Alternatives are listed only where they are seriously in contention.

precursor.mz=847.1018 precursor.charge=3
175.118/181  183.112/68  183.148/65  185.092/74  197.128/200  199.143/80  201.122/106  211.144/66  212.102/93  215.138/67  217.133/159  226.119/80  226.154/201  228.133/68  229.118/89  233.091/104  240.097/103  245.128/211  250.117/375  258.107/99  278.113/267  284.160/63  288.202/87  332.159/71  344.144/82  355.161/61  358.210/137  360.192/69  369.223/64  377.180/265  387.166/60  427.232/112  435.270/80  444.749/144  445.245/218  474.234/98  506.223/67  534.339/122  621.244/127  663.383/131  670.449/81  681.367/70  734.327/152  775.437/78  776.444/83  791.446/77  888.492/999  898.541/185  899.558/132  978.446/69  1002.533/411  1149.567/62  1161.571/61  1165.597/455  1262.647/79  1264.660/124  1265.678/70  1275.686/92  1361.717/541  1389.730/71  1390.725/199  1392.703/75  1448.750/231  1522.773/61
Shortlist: {"NYVEDIPFLSPVYNPQEVFIR": "99%"}
Modified residues: none | Calculated mass: 2538.2795 Da | Precursor error: +1.6 ppm | Bond coverage: 18 of 20 | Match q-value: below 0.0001 | Order not fixed by the main ion series: N1-Y2, P7-F8
Marked peaks:
y1 175.118
int(LS-H2O) 183.112
int(IP-CO) 183.148
int(SP) 185.092
int(PV) 197.128
int(LS) 201.122
int(IP) 211.144
int(NP) 212.102
int(PF-CO) 217.133
int(PQ) 226.119
int(VE) 229.118
int(QE-H2O) 240.097
int(PF) 245.128
a2 250.117
int(QE) 258.107
b2 278.113
int(SPV) 284.160
y2 288.202
int(VED) 344.144
int(PQE) 355.161
int(IPF) 358.210
int(PVY) 360.192
b3 377.180
y3 435.270
y7^2+ 444.749
int(PFLS) 445.245
int(PVYN) 474.234
b4 506.223
y4 534.339
b5 621.244
y5 663.383
y11^2+ 681.367
b6 734.327
y6 791.446
y7 888.492
b8 978.446
y8 1002.533
y9 1165.597
y10 1264.660
y11 1361.717
y12 1448.750

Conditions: The origin of the sample is Mus musculus. Experimental condition: genotype: wild type. The peptides result from digestion with trypsin. Acquired on Q Exactive Plus with HCD.